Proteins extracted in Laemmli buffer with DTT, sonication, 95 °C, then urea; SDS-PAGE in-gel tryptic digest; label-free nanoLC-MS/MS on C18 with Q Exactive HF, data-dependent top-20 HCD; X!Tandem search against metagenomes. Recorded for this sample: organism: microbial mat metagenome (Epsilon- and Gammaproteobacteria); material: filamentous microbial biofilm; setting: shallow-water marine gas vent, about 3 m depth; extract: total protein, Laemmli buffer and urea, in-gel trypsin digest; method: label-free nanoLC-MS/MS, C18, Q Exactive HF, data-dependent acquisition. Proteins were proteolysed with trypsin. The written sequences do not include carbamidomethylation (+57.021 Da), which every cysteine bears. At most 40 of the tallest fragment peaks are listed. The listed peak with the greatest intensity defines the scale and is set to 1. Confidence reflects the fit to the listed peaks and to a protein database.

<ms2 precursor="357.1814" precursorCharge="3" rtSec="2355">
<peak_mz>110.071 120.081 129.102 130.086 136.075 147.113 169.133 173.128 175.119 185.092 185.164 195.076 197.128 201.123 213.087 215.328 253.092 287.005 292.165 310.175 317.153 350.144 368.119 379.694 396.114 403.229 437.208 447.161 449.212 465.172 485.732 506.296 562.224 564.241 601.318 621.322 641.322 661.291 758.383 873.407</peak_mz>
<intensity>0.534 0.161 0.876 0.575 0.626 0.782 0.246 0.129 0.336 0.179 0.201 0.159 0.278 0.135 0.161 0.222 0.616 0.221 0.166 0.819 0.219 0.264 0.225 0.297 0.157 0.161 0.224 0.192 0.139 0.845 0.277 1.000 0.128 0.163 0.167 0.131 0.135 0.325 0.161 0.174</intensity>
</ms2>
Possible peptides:
1) VPDHDPVYK: confident
PTMs: none; Elemental formula: C49H72N12O15; Calculated monoisotopic mass: 1068.5240 Da; Precursor mass error: -1.5 ppm; Matched intensity: 80%; Order not shown by the fragments: none
Assignments: 110.07 H immonium, 129.10 y1-H2O, 130.09 y1-NH3, 136.08 Y immonium, 147.11 y1, 169.13 a2, 185.09 int. PD-CO, 197.13 b2, 213.09 int. PD, 253.09 int. DH, 292.17 y2-H2O, 310.18 y2, 350.14 int. PDH, 368.12 int. DHD, 379.69 y6²⁺, 437.21 y7²⁺, 449.21 b4, 465.17 int. PDHD, 485.73 y8²⁺, 506.30 y4, 562.22 int. PDHDP, 564.24 b5, 621.32 y5, 661.29 b6, 758.38 y6, 873.41 y7